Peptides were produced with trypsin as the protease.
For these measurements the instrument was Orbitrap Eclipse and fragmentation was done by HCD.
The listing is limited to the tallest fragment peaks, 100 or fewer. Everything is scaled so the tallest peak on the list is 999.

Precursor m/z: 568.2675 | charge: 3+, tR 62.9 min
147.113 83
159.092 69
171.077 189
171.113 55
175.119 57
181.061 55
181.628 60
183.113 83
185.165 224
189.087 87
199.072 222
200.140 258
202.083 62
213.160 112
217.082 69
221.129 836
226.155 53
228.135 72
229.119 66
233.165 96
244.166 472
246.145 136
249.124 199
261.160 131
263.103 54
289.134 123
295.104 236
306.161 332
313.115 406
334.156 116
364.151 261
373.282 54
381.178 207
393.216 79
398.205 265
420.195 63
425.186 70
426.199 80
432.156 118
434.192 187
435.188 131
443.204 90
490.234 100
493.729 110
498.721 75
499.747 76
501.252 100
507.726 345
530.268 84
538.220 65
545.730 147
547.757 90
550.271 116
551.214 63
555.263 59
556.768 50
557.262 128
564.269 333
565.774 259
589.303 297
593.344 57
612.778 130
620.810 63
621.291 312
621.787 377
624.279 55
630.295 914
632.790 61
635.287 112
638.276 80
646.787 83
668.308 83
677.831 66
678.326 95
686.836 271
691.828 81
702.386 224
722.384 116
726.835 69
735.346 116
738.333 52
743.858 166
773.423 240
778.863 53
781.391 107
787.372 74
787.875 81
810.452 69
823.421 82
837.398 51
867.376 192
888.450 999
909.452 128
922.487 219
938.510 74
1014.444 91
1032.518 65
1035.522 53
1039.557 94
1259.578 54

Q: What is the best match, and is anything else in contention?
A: ESNIEEERWHFLN
Probability correct: 99%
Close rivals: none found

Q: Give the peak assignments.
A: 630.295 is y9++, 313.115 is b3-H2O, 621.787 is y9-NH3++, 621.291 is y9-H2O++, 686.836 is y10++, 565.774 is y8++, 199.072 is b2-H2O, 743.858 is y11++, 246.145 is y2, 557.262 is y8-NH3++, 735.346 is y11-NH3++, 501.252 is y7++, 678.326 is y10-NH3++, 189.087 is a2, 530.268 is y4, 646.787 is b10-H2O++, 787.875 is y12++ 13C, 426.199 is b4-H2O, 393.216 is y3, 787.372 is y12++, 228.135 is y2-H2O, 217.082 is b2, 159.092 is Imm-W, 229.119 is y2-NH3, 677.831 is y10-H2O++, 1259.578 is y9, 778.863 is y12-NH3++, 556.768 is y8-H2O++
Probable co-eluting peptide: TFDAIVMDPK (2+, m/z 568.79): 147.113 is y1, 244.166 is y2, 249.124 is b2, 364.151 is b3, 435.188 is b4, 490.234 is y4, 589.303 is y5, 702.386 is y6, 773.423 is y7, 888.450 is y8, 1035.522 is y9